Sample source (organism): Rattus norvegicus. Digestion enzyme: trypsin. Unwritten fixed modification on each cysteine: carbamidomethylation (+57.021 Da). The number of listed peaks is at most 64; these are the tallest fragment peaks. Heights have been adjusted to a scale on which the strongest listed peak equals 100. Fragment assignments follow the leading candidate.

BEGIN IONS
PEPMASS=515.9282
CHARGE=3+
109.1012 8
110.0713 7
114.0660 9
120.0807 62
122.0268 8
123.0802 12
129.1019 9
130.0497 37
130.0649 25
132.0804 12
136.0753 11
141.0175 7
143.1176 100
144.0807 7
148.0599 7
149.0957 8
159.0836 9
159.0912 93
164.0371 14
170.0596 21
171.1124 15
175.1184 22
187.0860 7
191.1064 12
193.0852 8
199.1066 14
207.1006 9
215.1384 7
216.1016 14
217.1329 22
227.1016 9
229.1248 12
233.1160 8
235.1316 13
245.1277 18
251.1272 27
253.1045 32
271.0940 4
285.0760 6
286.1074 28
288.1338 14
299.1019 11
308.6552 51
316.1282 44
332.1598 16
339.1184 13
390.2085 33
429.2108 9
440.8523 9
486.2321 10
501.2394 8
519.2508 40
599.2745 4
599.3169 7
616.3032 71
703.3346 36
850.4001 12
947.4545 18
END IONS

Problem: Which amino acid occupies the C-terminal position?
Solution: Arginine, symbol R.

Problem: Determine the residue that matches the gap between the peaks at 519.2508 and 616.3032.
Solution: Subtraction gives 97.0524, which matches the residue mass of proline (P) (97.0528).

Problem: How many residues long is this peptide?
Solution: Length: 13 residues.

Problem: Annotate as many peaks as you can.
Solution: 120.08 F immonium, 143.12 a2, 159.09 W immonium, 171.11 b2, 175.12 y1, 199.11 PE-CO internal, 217.13 PF-CO internal, 227.10 PE internal, 245.13 PF internal, 288.13 WE-CO internal, 308.66 y5²⁺, 316.13 WE internal, 332.16 PFS internal, 390.21 y3, 429.21 IWE internal, 486.23 b4, 501.24 y4-H2O, 519.25 y4, 599.27 y5-NH3, 599.32 b5, 616.30 y5, 703.33 y6, 850.40 y7, 947.45 y8

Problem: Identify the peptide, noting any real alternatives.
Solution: GIWELPFSPENTR [99%]

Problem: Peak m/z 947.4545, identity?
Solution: You are looking at y8 at m/z 947.4545, which corresponds to the last 8 residues (PFSPENTR), charge 1+.

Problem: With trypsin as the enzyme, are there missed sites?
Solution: No site was missed.

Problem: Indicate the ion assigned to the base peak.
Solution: The identity of the m/z 143.1176 peak is a2: the first 2 residues (GI), charge 1+, minus CO.

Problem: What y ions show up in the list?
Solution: y1, y3, y4, y5, y6, y7 and y8.